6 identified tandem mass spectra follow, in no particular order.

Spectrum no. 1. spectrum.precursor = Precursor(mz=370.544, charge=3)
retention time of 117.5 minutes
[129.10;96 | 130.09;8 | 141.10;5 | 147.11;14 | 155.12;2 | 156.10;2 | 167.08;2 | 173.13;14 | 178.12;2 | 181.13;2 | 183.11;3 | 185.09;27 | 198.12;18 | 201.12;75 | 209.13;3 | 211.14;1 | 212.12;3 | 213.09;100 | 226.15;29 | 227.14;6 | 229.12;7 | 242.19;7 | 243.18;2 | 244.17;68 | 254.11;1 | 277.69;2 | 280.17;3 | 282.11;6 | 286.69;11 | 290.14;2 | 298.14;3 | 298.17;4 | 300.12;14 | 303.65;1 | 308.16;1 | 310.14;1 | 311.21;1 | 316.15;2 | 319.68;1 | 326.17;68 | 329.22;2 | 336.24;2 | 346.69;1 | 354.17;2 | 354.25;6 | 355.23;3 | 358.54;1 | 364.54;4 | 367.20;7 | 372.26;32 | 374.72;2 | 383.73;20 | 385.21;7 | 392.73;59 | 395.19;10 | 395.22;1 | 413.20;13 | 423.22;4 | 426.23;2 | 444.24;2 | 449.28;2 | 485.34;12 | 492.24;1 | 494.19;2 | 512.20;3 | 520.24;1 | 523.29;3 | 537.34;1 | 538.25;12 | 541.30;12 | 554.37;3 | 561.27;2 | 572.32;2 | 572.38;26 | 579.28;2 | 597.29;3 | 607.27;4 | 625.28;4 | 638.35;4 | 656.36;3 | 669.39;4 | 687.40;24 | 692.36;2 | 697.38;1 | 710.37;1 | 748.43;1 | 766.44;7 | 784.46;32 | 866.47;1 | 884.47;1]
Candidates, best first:
* PDLPDSLKPK (0.99)
Modifications: none
Chemical formula: C50H84N12O16
Bond coverage: 8 of 9
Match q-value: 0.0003
Order taken from the database: P1-D2
Annotation:
y1-H2O 129.10
y1-NH3 130.09
y1 147.11
internal SL-CO 173.13
y3-NH3^2+ 178.12
internal SL-H2O 183.11
a2 185.09
internal SL 201.12
internal LP 211.14
b2 213.09
y2-H2O 226.15
y2-NH3 227.14
internal DL 229.12
internal LK 242.19
y4^2+ 243.18
y2 244.17
y5-H2O^2+ 277.69
internal PDS-H2O 282.11
y5^2+ 286.69
internal DSL-H2O 298.14
a3 298.17
internal PDS 300.12
b3-H2O 308.16
internal SLK-H2O 311.21
internal DSL 316.15
b3 326.17
internal SLK 329.22
y3-H2O 354.25
y3-NH3 355.23
precursor-H2O^3+ 364.54
y3 372.26
y7-H2O^2+ 383.73
y7^2+ 392.73
internal LPDS 413.20
b4 423.22
internal DSLK 444.24
y8^2+ 449.28
y4 485.34
b5-H2O 520.24
b5 538.25
internal PDSLK 541.30
y5-H2O 554.37
y5 572.38
a6 597.29
b6-H2O 607.27
b6 625.28
internal PDSLKP 638.35
y6-H2O 669.39
y6 687.40
y7-H2O 766.44
y7 784.46
b8 866.47

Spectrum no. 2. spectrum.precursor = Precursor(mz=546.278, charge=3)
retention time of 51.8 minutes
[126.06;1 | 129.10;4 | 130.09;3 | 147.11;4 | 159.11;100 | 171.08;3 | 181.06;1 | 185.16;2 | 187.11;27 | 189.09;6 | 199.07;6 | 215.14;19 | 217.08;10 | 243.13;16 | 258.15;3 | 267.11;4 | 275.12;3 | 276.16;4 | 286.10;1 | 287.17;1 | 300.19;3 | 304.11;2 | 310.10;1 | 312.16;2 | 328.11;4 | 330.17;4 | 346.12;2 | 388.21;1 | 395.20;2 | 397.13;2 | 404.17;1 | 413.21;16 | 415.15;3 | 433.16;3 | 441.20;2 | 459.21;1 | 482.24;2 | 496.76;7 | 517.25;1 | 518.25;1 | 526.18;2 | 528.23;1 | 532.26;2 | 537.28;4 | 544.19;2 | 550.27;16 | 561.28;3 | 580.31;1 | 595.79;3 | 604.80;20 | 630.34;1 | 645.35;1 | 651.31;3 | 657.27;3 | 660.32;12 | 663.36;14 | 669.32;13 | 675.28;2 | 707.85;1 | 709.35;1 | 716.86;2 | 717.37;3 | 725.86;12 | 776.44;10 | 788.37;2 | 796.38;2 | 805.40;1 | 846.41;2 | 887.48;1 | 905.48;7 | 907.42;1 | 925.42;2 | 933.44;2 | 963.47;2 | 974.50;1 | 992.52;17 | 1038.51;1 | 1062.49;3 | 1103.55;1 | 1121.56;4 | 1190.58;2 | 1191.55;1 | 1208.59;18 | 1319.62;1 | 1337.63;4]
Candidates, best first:
* SVIESESEILHHEK (0.99)
Modifications: none
Chemical formula: C70H113N19O26
Bond coverage: 12 of 13
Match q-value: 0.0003
Order taken from the database: S1-V2
Annotation:
y1-H2O 129.10
y1-NH3 130.09
y1 147.11
a2 159.11
b2 187.11
internal ES-CO 189.09
internal ES-H2O 199.07
internal IE-CO 215.14
internal ES 217.08
internal IE 243.13
y2-H2O 258.15
internal HE 267.11
internal HH 275.12
y2 276.16
internal SES-H2O 286.10
b3 300.19
internal SES 304.11
internal IES-H2O 312.16
internal ESE-H2O 328.11
internal IES 330.17
internal ESE 346.12
internal LHH 388.21
y3-H2O 395.20
internal HHE 404.17
y3 413.21
internal ESES 433.16
internal IESE 459.21
y8^2+ 496.76
internal LHHE 517.25
y4-H2O 532.26
y4 550.27
y9^2+ 561.28
y10-H2O^2+ 595.79
y10^2+ 604.80
y5-H2O 645.35
y11-H2O^2+ 660.32
y5 663.36
y11^2+ 669.32
y12-H2O^2+ 716.86
y12-H2O^2+ isotope 717.37
y12^2+ 725.86
y6 776.44
y7-H2O 887.48
y7 905.48
y8-H2O 974.50
y8 992.52
y9-H2O 1103.55
y9 1121.56
y10-H2O 1190.58
y10-NH3 1191.55
y10 1208.59
y11-H2O 1319.62
y11 1337.63

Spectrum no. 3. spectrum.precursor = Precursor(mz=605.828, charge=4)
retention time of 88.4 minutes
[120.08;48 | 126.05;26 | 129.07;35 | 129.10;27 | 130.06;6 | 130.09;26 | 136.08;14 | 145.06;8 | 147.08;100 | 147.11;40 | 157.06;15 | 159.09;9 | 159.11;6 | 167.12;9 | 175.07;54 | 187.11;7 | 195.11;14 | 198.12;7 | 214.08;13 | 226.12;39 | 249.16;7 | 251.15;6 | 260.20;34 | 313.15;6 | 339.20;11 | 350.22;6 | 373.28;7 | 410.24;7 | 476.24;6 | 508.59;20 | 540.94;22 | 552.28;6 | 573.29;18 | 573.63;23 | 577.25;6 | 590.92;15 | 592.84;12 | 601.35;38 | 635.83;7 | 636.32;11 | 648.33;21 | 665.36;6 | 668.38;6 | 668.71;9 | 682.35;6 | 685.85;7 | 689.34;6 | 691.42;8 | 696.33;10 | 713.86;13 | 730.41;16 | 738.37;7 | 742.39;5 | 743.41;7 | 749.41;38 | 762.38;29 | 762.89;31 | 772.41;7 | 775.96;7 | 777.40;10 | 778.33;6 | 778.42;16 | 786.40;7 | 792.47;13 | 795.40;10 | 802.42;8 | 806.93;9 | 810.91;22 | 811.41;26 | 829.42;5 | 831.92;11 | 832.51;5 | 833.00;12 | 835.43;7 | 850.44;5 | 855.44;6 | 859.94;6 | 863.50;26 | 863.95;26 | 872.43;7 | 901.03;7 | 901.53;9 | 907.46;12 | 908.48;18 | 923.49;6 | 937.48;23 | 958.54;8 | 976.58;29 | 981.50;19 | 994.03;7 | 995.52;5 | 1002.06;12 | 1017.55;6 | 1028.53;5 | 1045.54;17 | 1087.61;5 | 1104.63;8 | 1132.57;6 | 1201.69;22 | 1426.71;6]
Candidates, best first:
* SSGSVSDHLVLHPQLATGNFIIK (0.99)
Modifications: none
Chemical formula: C108H174N30O33
Bond coverage: 16 of 22
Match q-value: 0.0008
Order taken from the database: S4-V5, H8-L9, V10-H12, G18-F20
Annotation:
immonium F 120.08
y1-H2O 129.10
y1-NH3 130.09
internal SG 145.06
a2 147.08
y1 147.11
b2-H2O 157.06
internal SV-CO 159.11
b2 175.07
internal SV 187.11
internal PQ-CO 198.12
b3-H2O 214.08
internal PQ 226.12
internal HL 251.15
y2 260.20
internal PQL 339.20
internal HLV 350.22
y3 373.28
internal PQLA 410.24
y11-NH3^2+ 592.84
y11^2+ 601.35
y18^3+ 668.38
y18^3+ isotope 668.71
y6 691.42
b14-H2O^2+ 713.86
y20^3+ 730.41
y21^3+ 749.41
y14^2+ 775.96
y22^3+ 778.42
y7 792.47
y8 863.50
y16^2+ 901.03
y16^2+ isotope 901.53
y17^2+ 958.54
y9 976.58
y18^2+ 1002.06
y10-NH3 1087.61
y10 1104.63
y11 1201.69
b14-H2O 1426.71

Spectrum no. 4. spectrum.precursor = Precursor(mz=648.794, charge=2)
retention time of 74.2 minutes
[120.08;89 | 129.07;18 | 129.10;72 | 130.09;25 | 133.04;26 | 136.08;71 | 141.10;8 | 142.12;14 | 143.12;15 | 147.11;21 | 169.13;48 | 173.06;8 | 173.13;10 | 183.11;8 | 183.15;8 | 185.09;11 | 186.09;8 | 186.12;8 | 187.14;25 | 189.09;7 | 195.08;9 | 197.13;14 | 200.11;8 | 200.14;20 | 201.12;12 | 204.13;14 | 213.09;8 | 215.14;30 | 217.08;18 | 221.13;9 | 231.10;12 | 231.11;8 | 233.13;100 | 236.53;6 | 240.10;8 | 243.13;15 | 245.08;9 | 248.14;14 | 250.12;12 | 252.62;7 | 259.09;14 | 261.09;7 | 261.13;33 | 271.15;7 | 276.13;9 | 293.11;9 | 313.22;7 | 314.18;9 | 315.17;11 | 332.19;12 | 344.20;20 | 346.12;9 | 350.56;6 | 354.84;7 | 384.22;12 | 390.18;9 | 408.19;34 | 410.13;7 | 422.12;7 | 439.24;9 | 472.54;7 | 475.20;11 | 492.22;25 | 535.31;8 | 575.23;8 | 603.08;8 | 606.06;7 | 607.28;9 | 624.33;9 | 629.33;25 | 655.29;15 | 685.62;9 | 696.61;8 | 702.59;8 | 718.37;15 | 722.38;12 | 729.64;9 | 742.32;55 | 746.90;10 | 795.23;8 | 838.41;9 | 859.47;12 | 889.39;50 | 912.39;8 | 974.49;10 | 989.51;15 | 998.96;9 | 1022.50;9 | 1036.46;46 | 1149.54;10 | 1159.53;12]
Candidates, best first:
* M(ox)LFFSYC(cam)QGK (0.99)
Modifications: oxidation on M1 and carbamidomethylation on C7
Chemical formula: C59H85N13O16S2
Bond coverage: 9 of 9
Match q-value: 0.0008
Order taken from the database: none
Annotation:
immonium F 120.08
y1-H2O 129.10
y1-NH3 130.09
immonium C(cam) 133.04
immonium Y 136.08
y1 147.11
internal QG 186.09
y2-H2O 186.12
b2-CH4SO 197.13
y2 204.13
a2 233.13
b2 261.13
y3-H2O 314.18
y3-NH3 315.17
y3 332.19
b3-CH4SO 344.20
b3-H2O 390.18
b3 408.19
y4-NH3 475.20
y4 492.22
y5 655.29
y6 742.32
y7 889.39
y8 1036.46
y9 1149.54

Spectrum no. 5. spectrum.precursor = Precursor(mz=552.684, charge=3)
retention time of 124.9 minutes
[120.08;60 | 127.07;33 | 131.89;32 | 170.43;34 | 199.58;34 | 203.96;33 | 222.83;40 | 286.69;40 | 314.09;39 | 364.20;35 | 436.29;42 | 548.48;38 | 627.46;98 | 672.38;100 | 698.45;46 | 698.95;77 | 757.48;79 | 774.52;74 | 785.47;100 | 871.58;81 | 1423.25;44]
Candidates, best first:
* FLSRPALPFILRLL (0.90)
Modifications: none
Chemical formula: C82H134N20O16
Bond coverage: 5 of 13
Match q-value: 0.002
Order taken from the database: F1-L2, S3-A6, I10-L14
Annotation:
immonium F 120.08
y7^2+ 436.29
y5 627.46
b6 672.38
y12^2+ 698.45
y12^2+ isotope 698.95
a7 757.48
y6 774.52
b7 785.47
y7 871.58

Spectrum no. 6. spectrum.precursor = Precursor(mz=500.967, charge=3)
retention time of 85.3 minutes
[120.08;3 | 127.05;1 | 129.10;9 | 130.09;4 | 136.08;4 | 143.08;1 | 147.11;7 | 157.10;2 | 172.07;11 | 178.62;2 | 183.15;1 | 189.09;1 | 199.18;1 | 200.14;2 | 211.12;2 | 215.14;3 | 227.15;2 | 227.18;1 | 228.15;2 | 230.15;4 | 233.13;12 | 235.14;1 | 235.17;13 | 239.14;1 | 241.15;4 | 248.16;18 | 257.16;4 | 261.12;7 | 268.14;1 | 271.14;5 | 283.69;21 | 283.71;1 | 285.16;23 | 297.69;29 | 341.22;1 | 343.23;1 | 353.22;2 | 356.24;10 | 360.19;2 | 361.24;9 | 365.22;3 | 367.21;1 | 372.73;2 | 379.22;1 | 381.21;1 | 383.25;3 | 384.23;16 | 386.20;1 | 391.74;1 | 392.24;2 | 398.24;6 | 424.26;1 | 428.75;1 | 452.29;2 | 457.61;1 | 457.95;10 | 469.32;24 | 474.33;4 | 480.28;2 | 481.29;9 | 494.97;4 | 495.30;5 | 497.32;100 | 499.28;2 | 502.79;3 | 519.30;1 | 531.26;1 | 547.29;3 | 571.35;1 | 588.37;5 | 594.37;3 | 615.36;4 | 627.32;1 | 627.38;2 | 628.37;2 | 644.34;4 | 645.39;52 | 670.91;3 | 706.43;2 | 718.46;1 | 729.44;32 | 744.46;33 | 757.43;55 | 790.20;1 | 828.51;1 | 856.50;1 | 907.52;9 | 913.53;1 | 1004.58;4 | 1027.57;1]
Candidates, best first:
* ARGVLPYVGNLITK (0.99)
Modifications: none
Chemical formula: C69H117N19O18
Bond coverage: 11 of 13
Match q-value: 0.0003
Order taken from the database: A1-R2, G3-V4
Annotation:
y1-H2O 129.10
y1-NH3 130.09
immonium Y 136.08
y1 147.11
internal GV 157.10
internal GN 172.07
internal LI-CO 199.18
b2-NH3 211.12
internal IT 215.14
internal LI 227.18
b2 228.15
y2-H2O 230.15
internal PY-CO 233.13
y2 248.16
internal PY 261.12
b3-NH3 268.14
internal VGN 271.14
internal GNL 285.16
b6^2+ 297.69
internal NLI 341.22
y3-H2O 343.23
a4 356.24
internal PYV 360.19
y3 361.24
b4-NH3 367.21
y7^2+ 372.73
b7^2+ 379.22
b4 384.23
internal GNLI 398.24
b8^2+ 428.75
a5 469.32
y4 474.33
b5 497.32
y9^2+ 502.79
internal PYVGN 531.26
y5-NH3 571.35
y5 588.37
b6 594.37
y6-NH3 628.37
internal PYVGNL 644.34
y6 645.39
a7 729.44
y7 744.46
b7 757.43
a8 828.51
b8 856.50
y8 907.52
b9 913.53
y9 1004.58
b10 1027.57

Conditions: Proteins were digested with trypsin. Fragmentation by HCD; spectra measured on Orbitrap Exploris 480.